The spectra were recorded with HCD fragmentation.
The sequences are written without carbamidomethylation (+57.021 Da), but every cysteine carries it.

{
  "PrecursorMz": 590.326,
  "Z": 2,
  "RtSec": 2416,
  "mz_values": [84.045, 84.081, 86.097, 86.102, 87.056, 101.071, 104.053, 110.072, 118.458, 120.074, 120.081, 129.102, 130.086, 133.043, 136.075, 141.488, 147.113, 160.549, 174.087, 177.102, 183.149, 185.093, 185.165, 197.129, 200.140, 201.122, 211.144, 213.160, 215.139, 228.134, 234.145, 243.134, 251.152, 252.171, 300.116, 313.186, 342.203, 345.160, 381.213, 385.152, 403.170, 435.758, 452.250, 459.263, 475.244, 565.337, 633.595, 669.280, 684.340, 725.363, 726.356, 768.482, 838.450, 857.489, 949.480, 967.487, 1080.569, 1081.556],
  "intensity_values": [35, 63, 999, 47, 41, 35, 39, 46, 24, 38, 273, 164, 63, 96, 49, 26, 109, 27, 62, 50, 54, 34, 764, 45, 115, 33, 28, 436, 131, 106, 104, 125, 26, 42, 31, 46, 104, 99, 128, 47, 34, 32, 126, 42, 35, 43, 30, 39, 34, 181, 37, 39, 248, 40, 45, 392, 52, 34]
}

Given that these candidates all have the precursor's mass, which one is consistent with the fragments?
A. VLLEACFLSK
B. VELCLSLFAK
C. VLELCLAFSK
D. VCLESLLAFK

C. Number of matched b and y ions: 6 for A, 5 for B, 11 for C and 2 for D.

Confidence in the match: very strong, 99%
Interpreted peaks: 147.113 (y1), 234.145 (y2), 381.213 (y3), 452.250 (y4), 565.337 (y5), 725.363 (y6), 838.450 (y7), 967.487 (y8), 1080.569 (y9), 213.160 (b2), 342.203 (b3), 129.102 (y1-H2O), 130.086 (y1-NH3), 949.480 (y8-H2O), 475.244 (y8-H2O 2+), 185.165 (a2), 215.139 (internal LE-CO), 243.134 (internal LE), 345.160 (internal CLA), 84.045 (immonium E-H2O), 84.081 (immonium K-NH3), 86.097 (immonium L/I), 120.081 (immonium F), 133.043 (immonium C(cam))